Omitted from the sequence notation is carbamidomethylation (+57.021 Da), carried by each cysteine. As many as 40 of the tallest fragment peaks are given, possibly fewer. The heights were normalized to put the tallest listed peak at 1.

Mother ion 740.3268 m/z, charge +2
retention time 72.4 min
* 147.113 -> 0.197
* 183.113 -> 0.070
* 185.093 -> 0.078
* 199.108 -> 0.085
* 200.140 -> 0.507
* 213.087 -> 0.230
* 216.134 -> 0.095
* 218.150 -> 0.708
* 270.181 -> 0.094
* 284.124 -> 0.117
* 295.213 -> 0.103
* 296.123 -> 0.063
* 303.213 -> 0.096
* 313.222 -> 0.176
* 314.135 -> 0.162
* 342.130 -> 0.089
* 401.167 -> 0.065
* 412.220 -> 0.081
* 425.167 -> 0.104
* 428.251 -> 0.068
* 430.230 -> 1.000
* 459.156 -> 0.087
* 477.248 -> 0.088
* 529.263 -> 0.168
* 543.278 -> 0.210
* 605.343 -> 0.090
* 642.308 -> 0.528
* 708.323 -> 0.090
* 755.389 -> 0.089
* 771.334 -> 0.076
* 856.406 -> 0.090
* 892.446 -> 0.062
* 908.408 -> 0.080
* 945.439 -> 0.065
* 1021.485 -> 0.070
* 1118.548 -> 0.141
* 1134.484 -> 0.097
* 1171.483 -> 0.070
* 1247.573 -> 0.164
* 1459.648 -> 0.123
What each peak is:
* 303.213 = y2 +KR
* 908.408 = y7
* 1021.485 = y8 +L
* 459.156 = b4
* 284.124 = a3
* 708.323 = precursor-CH4SO++
Sequences that fit:
#1 (-17.03)-QAEM(+15.99)LDDLM(+15.99)DKR (90%)
PTMs: cyclisation to pyroglutamate on the N-terminus, oxidation on M4 and oxidation on M9 | Monoisotopic mass: 1478.6381 Da | Mass error: +0.6 ppm | Explained intensity: 8% | Bonds covered: 3 of 11 | Taxon: Rattus norvegicus | Stretches of unproven order: Q1-M4, D6-D10, K11-R12

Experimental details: Species: Rattus norvegicus. Sample conditions: strain: Sprague-Dawley; material: liver; treatment: none (standard diet alone); dose: 0 mg/kg body weight; medium: standard diet; time: 12 weeks. The digesting enzyme was trypsin. Fragmentation: HCD; instrument: Q Exactive.